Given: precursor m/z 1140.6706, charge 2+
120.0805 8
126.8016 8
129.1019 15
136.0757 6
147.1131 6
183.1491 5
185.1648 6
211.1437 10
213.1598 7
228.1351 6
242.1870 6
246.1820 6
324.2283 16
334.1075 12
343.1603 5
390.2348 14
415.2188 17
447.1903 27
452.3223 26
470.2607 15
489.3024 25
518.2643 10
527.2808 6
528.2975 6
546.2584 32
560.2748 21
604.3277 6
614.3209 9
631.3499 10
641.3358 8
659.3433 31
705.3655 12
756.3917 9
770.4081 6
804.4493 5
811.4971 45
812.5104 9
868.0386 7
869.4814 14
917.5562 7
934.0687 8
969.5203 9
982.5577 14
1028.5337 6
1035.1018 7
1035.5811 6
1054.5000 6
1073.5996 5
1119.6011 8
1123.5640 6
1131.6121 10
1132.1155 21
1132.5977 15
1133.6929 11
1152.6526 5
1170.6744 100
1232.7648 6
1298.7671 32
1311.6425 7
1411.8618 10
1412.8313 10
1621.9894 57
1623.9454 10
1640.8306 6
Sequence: LVSDMLPLLKPGVLVTDVGSVK, 99%
PTMs: none; Chemical formula: C104H182N24O30S; Bond coverage: 14 of 21; Protein match: Prephenate dehydrogenase (Amuc_0337, B2UMX0); Position in protein: 87-108; Species: Akkermansia muciniphila; Precursor neutral mass: 2279.327 Da; Residues whose order the peaks leave open: L1-V2, S3-D4, P11-L14, V15-T16, G19-S20
Fragment ions: 129.1019 (y1-H2O) | 147.1131 (y1) | 183.1491 (int. LP-CO) | 185.1648 (a2) | 211.1437 (int. LP) | 213.1598 (b2) | 242.1870 (int. LK) | 246.1820 (y2) | 324.2283 (int. LPL) | 334.1075 (int. SDM) | 390.2348 (y4) | 415.2188 (b4) | 447.1903 (int. SDML) | 452.3223 (int. PLLK) | 489.3024 (y5) | 518.2643 (a5) | 546.2584 (b5) | 604.3277 (y6) | 631.3499 (a6) | 641.3358 (b6-H2O) | 659.3433 (b6) | 756.3917 (b7) | 804.4493 (y8) | 811.4971 (y16++) | 868.0386 (y17++) | 869.4814 (b8) | 982.5577 (b9) | 1152.6526 (y12-H2O) | 1170.6744 (y12) | 1298.7671 (y13) | 1411.8618 (y14) | 1621.9894 (y16)

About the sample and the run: The sample is from Akkermansia muciniphila ATCC BAA-835. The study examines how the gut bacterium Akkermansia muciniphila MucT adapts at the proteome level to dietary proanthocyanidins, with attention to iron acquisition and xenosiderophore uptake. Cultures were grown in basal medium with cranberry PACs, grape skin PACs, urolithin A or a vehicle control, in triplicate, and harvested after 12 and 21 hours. Conditions of this sample: strain: MucT (ATCC BAA-835); material: cells; medium: basal medium; treatment: vehicle control; time: 21 h. Proteins were cut into peptides with trypsin. Fragmentation: HCD; instrument: Orbitrap Exploris 480.